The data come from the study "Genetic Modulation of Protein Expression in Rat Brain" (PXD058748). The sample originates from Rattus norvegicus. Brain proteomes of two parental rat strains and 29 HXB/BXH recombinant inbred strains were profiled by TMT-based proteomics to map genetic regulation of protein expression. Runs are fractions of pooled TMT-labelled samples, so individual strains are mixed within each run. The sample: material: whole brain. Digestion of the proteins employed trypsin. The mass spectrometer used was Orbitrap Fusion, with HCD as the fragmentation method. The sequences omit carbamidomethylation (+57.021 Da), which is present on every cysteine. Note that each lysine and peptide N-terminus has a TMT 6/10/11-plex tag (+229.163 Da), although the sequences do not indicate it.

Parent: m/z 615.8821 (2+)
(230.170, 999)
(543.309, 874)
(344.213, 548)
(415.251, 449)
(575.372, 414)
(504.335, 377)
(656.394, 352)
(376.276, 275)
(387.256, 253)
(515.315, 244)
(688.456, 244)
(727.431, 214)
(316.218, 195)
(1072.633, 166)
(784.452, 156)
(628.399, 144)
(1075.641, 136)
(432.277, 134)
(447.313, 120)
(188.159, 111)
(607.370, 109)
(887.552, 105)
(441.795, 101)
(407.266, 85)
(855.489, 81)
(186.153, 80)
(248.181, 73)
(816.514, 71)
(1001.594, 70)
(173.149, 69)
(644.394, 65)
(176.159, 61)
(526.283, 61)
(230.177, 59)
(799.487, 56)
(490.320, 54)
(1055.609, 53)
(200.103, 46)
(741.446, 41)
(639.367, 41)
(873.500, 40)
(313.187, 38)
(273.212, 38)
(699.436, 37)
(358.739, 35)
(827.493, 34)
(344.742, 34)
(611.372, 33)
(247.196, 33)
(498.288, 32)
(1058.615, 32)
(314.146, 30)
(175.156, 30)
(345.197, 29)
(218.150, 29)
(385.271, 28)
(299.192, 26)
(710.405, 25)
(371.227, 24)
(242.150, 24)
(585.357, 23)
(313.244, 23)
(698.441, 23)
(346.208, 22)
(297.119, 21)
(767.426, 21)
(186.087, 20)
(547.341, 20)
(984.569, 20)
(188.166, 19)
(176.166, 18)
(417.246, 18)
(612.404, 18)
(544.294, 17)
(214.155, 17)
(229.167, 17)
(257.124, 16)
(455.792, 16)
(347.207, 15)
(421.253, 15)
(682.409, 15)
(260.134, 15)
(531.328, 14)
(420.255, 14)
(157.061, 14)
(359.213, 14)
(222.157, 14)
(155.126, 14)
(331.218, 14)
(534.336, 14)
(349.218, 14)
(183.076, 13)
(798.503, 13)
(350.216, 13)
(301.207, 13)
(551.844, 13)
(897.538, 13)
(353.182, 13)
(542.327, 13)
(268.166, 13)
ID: NAQLAGAK
Confidence: firm
Elemental formula: C48[13C]8H97N13[15N]2O15
Error: -0.1 ppm
Matched intensity: 73%
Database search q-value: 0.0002
Protein match: Glutamate carboxypeptidase 2 (Folh1, P70627)
Location: 218-225
Residues whose order the peaks leave open: none
Peak labels: 200.103 [int. AQ], 214.155 [int. QL-CO], 230.170 [intact tag], 242.150 [int. QL], 313.187 [int. AQL], 316.218 [a1], 344.213 [b1], 376.276 [y1], 387.256 [a2], 415.251 [b2], 447.313 [y2], 504.335 [y3], 515.315 [a3], 526.283 [b3-NH3], 543.309 [b3], 575.372 [y4], 607.370 [prec-NH3++], 628.399 [a4], 639.367 [b4-NH3], 656.394 [b4], 688.456 [y5], 699.436 [a5], 710.405 [b5-NH3], 727.431 [b5], 767.426 [b6-NH3], 784.452 [b6], 799.487 [y6-NH3], 816.514 [y6], 827.493 [a7], 855.489 [b7], 887.552 [y7]